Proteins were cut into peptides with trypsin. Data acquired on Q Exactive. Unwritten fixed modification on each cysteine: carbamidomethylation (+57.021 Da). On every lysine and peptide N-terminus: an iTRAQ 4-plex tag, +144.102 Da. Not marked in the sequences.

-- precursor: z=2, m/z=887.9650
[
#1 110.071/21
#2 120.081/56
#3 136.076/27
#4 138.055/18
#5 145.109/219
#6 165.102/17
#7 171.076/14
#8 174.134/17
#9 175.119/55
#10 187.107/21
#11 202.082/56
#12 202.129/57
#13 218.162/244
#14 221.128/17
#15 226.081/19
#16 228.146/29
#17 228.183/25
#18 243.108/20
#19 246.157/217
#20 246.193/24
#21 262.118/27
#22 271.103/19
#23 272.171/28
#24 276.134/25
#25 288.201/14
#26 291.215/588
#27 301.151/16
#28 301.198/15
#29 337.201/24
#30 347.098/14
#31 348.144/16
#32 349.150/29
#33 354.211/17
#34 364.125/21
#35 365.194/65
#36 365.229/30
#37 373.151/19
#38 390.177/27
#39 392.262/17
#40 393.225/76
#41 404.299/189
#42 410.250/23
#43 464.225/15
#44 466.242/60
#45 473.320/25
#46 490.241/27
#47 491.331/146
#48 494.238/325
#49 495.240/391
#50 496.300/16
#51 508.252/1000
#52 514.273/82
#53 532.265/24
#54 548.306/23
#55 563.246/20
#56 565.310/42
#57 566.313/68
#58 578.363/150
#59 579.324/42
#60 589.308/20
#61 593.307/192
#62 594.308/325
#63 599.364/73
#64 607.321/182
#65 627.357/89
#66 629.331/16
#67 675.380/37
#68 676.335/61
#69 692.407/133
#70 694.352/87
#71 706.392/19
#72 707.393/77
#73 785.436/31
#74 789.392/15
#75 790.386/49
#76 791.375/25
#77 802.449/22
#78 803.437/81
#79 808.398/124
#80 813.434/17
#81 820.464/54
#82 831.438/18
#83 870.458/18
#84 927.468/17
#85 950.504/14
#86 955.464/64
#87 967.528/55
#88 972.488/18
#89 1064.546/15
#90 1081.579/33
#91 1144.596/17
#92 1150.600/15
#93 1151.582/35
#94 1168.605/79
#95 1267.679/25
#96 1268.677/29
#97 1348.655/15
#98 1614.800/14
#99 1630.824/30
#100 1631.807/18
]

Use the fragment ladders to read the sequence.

Since the precursor at m/z 887.9650 has charge 2+, its neutral mass is 1773.915 Da.

With water plus a proton (19.018) as the starting point, the y ladder from the C-terminus reads:
y1 291.215: +272.197 = K(+144.10)
y2 404.299: +113.084 = L/I
y3 491.331: +87.032 = S
y4 578.363: +87.032 = S
y5 692.407: +114.044 = N
y6 820.464: +128.057 = Q
y7 967.528: +147.064 = F
y8 1081.579: +114.051 = N
y9 1168.605: +87.026 = S
y10 1267.679: +99.074 = V
Delta mass, final y ion to intact peptide (MH+): 507.24 = residues not identified by this step

Series: b; read from: N-terminus; start: a proton (1.007):
b1 246.157: +245.150 = T with the terminal +144.10
b2 393.225: +147.068 = F
b3 508.252: +115.027 = D
b4 607.321: +99.069 = V
b5 694.352: +87.031 = S
b6 808.398: +114.046 = N
b7 955.464: +147.066 = F

The peptide in the match is TFDVSNFQNSSIK, at 1773.914 Da by calculation. Note that the steps do not separate L from I.

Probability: 99%
Explained peaks:
mz,ion
291.215,y1 +K
404.299,y2 +I
491.331,y3 +S
578.363,y4 +S
692.407,y5 +N
820.464,y6 +Q
967.528,y7 +F
1081.579,y8 +N
1168.605,y9 +S
1267.679,y10 +V
246.157,b1 +T
393.225,b2 +F
508.252,b3 +D
607.321,b4 +V
694.352,b5 +S
808.398,b6 +N
955.464,b7 +F
473.320,y3-18
675.380,y5-17
802.449,y6-18
803.437,y6-17
950.504,y7-17
1064.546,y8-17
1150.600,y9-18
1151.582,y9-17
490.241,b3-18
589.308,b4-18
790.386,b6-18
791.375,b6-17
218.162,a1
365.229,a2
579.324,a4
927.468,a7
187.107,int VS
202.082,int SN
243.108,int QN
262.118,int NF
276.134,int FQ
301.151,int VSN
349.150,int SNF
390.177,int NFQ
120.081,Imm-F
145.109,intact tag
1268.677,y10 13C